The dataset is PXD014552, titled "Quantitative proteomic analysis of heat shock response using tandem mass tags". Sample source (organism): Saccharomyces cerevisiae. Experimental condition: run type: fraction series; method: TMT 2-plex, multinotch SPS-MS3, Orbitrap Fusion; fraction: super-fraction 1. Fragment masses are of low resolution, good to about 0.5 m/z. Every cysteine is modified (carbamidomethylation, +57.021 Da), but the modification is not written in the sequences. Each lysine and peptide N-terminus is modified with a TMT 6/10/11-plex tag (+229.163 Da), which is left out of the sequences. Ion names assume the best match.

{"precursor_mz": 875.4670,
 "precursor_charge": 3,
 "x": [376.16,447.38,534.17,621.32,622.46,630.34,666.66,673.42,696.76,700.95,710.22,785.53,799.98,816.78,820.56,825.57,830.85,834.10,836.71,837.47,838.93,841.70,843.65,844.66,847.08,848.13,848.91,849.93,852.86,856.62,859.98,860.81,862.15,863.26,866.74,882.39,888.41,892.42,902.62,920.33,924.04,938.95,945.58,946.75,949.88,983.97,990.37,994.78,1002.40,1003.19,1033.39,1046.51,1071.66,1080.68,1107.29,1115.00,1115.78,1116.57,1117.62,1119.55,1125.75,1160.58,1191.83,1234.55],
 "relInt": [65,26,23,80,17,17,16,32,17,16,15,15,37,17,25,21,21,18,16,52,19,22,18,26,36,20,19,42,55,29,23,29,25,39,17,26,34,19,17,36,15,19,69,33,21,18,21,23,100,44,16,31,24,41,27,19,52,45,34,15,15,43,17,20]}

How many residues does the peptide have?
21 residues.

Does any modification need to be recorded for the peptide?
Nope.

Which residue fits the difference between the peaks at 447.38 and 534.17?
Gap of 86.79 observed, consistent with residue mass 87.03 for serine (S).

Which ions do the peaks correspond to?
376.16,y1
447.38,y2
534.17,y3
621.32,y4
622.46,y4 M+1
673.42,b4
852.86,b14++
888.41,b15++
920.33,y7
990.37,b7
1002.40,b17++
1033.39,y18++
1046.51,b18++
1080.68,b19-H2O++ or y19-H2O++
1160.58,b9

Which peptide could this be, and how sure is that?
GCIISETGITSEQVADISSAK [secure, 99%]

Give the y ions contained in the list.
y1, y2, y3, y4, y7 and y18.

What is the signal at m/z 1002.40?
m/z 1002.40 is due to b17++, that is, the first 17 residues (GCIISETGITSEQVADI), charge 2+.

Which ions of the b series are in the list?
b4, b7, b9, b14, b15, b17 and b18.

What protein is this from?
NADP-specific glutamate dehydrogenase 1 (GDH1, P07262), residues 251 to 271.